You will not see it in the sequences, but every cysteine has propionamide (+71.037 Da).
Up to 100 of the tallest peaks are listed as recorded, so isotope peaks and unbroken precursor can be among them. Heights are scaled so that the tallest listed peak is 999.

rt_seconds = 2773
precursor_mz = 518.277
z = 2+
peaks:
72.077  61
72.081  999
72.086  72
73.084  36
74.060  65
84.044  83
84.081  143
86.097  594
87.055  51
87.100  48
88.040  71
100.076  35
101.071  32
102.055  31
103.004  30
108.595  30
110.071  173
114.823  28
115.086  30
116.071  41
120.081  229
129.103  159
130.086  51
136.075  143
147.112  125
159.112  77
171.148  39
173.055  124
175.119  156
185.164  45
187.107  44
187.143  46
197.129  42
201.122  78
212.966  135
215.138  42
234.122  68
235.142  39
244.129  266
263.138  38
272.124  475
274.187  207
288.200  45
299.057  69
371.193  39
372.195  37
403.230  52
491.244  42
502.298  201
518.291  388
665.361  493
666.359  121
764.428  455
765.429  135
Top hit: DGVVYVEVR (very strong, 99%)
Mods: none | Theoretical neutral mass: 1034.5397 Da | Intensity explained: 57% | Bond coverage: 7 of 8 | Source protein: Adenosine deaminase (ADA, P56658) | Residues: 93-101 | Observed mass: 1034.539 Da | Order not fixed by the main ion series: D1-G2
Fragment matches: 175.119 (y1 +R); 274.187 (y2 +V); 403.230 (y3 +E); 502.298 (y4 +V); 665.361 (y5 +Y); 764.428 (y6 +V); 173.055 (b2 +DG); 272.124 (b3 +V); 371.193 (b4 +V); 88.040 (a1); 244.129 (a3); 235.142 (internal VY-CO); 263.138 (internal VY); 72.081 (immonium V); 84.044 (immonium E-H2O); 102.055 (immonium E); 136.075 (immonium Y); 73.084 (immonium V iso1); 666.359 (y5 iso1); 765.429 (y6 iso1)

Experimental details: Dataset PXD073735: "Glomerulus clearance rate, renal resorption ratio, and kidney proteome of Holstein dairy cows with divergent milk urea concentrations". In terms of species, the sample is from Bos taurus. Sample details: strain: German Holstein; material: kidney cortex and medulla; medium: total mixed ration, 15% crude protein. The proteins underwent trypsin digestion. The measurements were made on Q Exactive HF.